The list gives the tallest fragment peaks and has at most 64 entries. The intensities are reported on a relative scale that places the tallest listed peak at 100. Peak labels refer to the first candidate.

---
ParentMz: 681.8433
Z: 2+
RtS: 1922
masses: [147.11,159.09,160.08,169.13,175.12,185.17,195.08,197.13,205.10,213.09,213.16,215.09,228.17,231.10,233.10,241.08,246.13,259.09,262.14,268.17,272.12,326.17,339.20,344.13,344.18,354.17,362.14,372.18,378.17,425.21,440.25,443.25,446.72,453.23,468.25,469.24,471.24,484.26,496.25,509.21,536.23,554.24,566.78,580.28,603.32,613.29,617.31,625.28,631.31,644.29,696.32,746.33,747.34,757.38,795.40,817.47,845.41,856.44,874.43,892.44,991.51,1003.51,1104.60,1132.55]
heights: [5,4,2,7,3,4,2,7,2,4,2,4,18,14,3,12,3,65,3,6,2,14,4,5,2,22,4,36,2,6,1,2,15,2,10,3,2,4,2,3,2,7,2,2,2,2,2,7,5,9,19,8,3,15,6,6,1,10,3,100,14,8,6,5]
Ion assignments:
y1 147.11
int(VP-CO) 169.13
int(IV-CO) 185.17
int(VP) 197.13
int(IV) 213.16
a2 231.10
b2-H2O 241.08
b2 259.09
y2 262.14
int(PVA) 268.17
int(AAE) 272.12
int(PVAA) 339.20
a3 344.18
b3-H2O 354.17
b3 372.18
y3 425.21
a4 443.25
y8²⁺ 446.72
b4-H2O 453.23
int(PVAAE) 468.25
b4 471.24
y9²⁺ 496.25
y4-H2O 536.23
y4 554.24
y5 625.28
int(PVAAEY) 631.31
y6 696.32
y7 795.40
y8-H2O 874.43
y8 892.44
y9 991.51
y10 1104.60
First choice: EEIVPVAAEYDK 99%
PTMs: none | Molecular formula: C61H95N13O22 | Precursor mass error: +0.4 ppm | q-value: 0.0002 | Species: Equus caballus
Further peaks fit a co-eluting peptide: MTEFVLC(cam)ATHR, 2+, precursor 682.83. Ions: y1 175.12, b2 233.10, b3 362.14, y5 644.29, y6 757.38, y7 856.44, y8 1003.51, y9 1132.55

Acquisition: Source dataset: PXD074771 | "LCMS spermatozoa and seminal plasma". Taxonomy: Equus caballus. Ejaculates separated into seminal plasma and sperm pellet; proteins digested and analysed by Vanquish nanoLC with Orbitrap Exploris 240 in DDA mode; Sequest HT search against horse UniProt proteome, 1% FDR. Experimental condition: material: spermatozoa (semen pellet). Cleaved with trypsin. Which fragmentation method? HCD.